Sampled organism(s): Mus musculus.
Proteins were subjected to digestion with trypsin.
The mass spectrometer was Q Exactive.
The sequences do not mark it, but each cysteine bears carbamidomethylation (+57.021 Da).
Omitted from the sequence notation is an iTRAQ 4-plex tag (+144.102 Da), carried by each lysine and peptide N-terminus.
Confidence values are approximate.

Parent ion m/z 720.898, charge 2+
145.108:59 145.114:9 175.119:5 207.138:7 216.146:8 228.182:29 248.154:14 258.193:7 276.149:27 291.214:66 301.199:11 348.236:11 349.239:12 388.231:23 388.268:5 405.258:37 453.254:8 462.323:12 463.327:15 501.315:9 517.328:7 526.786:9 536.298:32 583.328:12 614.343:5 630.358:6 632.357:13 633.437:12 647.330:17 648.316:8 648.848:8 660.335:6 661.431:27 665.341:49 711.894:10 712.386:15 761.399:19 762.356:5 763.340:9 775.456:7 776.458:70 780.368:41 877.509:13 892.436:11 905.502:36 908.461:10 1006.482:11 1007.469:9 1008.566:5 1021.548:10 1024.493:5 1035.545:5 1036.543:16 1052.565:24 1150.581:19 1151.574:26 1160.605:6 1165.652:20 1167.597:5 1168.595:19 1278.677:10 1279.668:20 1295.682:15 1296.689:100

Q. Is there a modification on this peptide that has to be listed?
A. Negative.

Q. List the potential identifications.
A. MLKDEMNK
Match confidence: very high, 99%

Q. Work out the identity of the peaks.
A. 145.11 -> cleaved tag; 248.15 -> a1; 276.15 -> b1; 291.21 -> y1; 388.23 -> y2-NH3; 405.26 -> y2; 453.25 -> b5++; 501.32 -> internal-LKD; 526.79 -> y6++; 536.30 -> y3; 583.33 -> y7++; 630.36 -> internal-LKDE; 633.44 -> a3; 647.33 -> y4-H2O; 648.32 -> y4-NH3; 661.43 -> b3; 665.34 -> y4; 711.89 -> precursor-H2O++; 712.39 -> precursor-NH3++; 762.36 -> y5-H2O; 763.34 -> y5-NH3; 776.46 -> b4; 780.37 -> y5; 877.51 -> a5; 905.50 -> b5; 1035.55 -> y6-NH3; 1036.54 -> b6; 1052.57 -> y6; 1150.58 -> b7; 1165.65 -> y7